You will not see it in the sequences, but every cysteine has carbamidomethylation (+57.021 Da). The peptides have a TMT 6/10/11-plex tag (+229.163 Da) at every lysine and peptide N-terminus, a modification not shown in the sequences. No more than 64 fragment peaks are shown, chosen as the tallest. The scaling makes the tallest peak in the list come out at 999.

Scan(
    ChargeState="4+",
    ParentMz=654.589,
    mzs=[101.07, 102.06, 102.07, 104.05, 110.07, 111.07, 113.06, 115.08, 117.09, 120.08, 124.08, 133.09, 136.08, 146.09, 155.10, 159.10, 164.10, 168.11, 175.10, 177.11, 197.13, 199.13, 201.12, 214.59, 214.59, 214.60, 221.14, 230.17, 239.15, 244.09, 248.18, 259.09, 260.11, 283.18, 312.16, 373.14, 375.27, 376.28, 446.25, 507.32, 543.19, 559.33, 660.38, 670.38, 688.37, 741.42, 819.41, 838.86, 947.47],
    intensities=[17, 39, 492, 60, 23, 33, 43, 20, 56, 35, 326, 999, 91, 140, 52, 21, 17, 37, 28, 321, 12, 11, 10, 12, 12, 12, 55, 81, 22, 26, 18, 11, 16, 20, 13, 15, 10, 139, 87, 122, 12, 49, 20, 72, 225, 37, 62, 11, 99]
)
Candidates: {"TDLEMQIESLNEELAYMK": 0.99}
Mods: only the fixed ones; Share of listed intensity explained: 29%; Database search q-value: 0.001; Precursor neutral mass: 2614.327 Da
Peak assignments:
101.07 imm(Q)
102.06 imm(E)
104.05 imm(M)
136.08 imm(Y)
230.17 tag ion
373.14 int NEE
376.28 y1
446.25 b2
507.32 y2
559.33 b3
660.38 a4
670.38 y3
688.37 b4
741.42 y4
819.41 b5
947.47 b6

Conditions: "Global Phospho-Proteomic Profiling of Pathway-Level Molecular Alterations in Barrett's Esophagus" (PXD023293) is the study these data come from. The sample was obtained from Homo sapiens. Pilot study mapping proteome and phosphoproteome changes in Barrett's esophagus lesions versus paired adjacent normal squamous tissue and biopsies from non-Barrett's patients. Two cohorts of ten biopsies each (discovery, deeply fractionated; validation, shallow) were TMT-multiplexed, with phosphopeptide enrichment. The sample: material: esophageal biopsy; multiplexed: Barrett's esophagus, paired adjacent normal and non-Barrett's control biopsies. Enzyme used for proteolysis: trypsin. The instrument was Q Exactive HF-X. Processing: isotope clusters collapsed and converted to charge 1; other peaks left as measured.